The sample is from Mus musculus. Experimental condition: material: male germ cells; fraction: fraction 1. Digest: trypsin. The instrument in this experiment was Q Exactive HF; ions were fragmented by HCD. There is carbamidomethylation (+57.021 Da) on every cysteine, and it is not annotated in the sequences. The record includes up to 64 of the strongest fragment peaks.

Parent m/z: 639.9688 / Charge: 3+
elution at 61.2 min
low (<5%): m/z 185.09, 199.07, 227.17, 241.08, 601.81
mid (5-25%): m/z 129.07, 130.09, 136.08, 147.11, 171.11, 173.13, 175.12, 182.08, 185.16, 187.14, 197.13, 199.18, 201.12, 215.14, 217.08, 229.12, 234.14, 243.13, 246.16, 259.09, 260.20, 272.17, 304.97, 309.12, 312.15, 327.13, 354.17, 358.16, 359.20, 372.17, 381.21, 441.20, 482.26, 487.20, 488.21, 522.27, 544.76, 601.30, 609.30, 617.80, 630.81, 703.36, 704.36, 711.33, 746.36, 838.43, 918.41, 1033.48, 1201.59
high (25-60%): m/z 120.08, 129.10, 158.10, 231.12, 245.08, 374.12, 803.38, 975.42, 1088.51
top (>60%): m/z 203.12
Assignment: MVIDEELLGDGHSYSPR
Assignment confidence: 0.99
Modified residues: none; Precursor mass error: -4.8 ppm; Share of listed intensity explained: 66%; Cleavages seen: 12 of 16; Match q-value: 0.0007; From protein: Proteasome subunit beta type-4 (Psmb4, P99026); Residues the ladder does not order: M1-V2, I3-E6
Peak annotations:
a2	203.12
y9	975.42
int DEE	374.12
b2	231.12
y10	1088.51
y7	803.38
int DE	245.08
int EL-CO	215.14
y1	175.12
y5	609.30
imm(Y)	136.08
int IDEE	487.20
int EL	243.13
int ID-CO	201.12
int ID	229.12
int IDE	358.16
int EE	259.09
y2	272.17
y9^2	488.21
y11	1201.59
y10^2	544.76
int DE-CO	217.08
y3	359.20
y4	522.27
y8	918.41
int LL-CO	199.18
y11^2	601.30
y6	746.36
int EEL-H2O	354.17
int EEL	372.17
int LG	171.11
int EE-H2O	241.08
int SP	185.09
int LL	227.17